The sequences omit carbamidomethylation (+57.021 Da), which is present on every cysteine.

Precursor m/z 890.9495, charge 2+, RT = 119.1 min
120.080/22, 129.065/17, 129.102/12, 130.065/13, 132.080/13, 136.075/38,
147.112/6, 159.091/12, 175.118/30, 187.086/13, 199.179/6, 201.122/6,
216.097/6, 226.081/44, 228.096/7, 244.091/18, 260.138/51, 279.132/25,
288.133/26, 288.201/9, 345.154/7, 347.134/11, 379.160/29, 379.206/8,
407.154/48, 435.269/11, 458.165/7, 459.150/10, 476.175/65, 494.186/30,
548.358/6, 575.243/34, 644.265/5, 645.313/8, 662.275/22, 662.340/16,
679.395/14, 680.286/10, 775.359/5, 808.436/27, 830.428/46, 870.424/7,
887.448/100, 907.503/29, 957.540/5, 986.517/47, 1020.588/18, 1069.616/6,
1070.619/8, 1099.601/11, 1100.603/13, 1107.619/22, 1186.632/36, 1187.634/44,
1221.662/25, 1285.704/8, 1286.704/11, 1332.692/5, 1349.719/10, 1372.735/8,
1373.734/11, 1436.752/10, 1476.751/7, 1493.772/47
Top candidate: TWGSQNSLVEMLFLR
Estimated confidence: 0.99
Close rivals: none
Molecular formula: C80H125N21O23S | Monoisotopic mass: 1779.8978 Da | Explained intensity: 30% | Bonds covered: 13 of 14 | Protein: Ryanodine receptor 1 (Ryr1, E9PZQ0) | Residues: 1277-1291 | Observed mass: 1779.884 Da | Order taken from the database: T1-W2
Annotated peaks:
120.080/22 immonium F, 129.065/17 unknown, 129.102/12 unknown, 130.065/13 unknown, 132.080/13 unknown, 136.075/38 unknown,
147.112/6 unknown, 159.091/12 immonium W, 175.118/30 y1, 187.086/13 unknown, 199.179/6 unknown, 201.122/6 unknown,
216.097/6 unknown, 226.081/44 unknown, 228.096/7 unknown, 244.091/18 unknown, 260.138/51 a2, 279.132/25 unknown,
288.133/26 b2, 288.201/9 y2, 345.154/7 b3, 347.134/11 unknown, 379.160/29 unknown, 379.206/8 unknown,
407.154/48 unknown, 435.269/11 y3, 458.165/7 unknown, 459.150/10 unknown, 476.175/65 unknown, 494.186/30 unknown,
548.358/6 y4, 575.243/34 unknown, 644.265/5 unknown, 645.313/8 unknown, 662.275/22 unknown, 662.340/16 unknown,
679.395/14 y5, 680.286/10 unknown, 775.359/5 unknown, 808.436/27 y6, 830.428/46 unknown, 870.424/7 unknown,
887.448/100 unknown, 907.503/29 y7, 957.540/5 unknown, 986.517/47 unknown, 1020.588/18 y8, 1069.616/6 unknown,
1070.619/8 unknown, 1099.601/11 unknown, 1100.603/13 unknown, 1107.619/22 y9, 1186.632/36 unknown, 1187.634/44 unknown,
1221.662/25 y10, 1285.704/8 unknown, 1286.704/11 unknown, 1332.692/5 y11-17, 1349.719/10 y11, 1372.735/8 unknown,
1373.734/11 unknown, 1436.752/10 y12, 1476.751/7 y13-17, 1493.772/47 y13

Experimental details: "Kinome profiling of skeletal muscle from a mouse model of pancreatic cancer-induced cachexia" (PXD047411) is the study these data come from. The sample was prepared from Mus musculus. Conditions of this sample: strain: C57BL/6J; material: quadriceps muscle; extract: multiplexed kinase inhibitor bead enrichment. Protein cleavage by trypsin. Spectra from Q Exactive HF, fragmentation method HCD.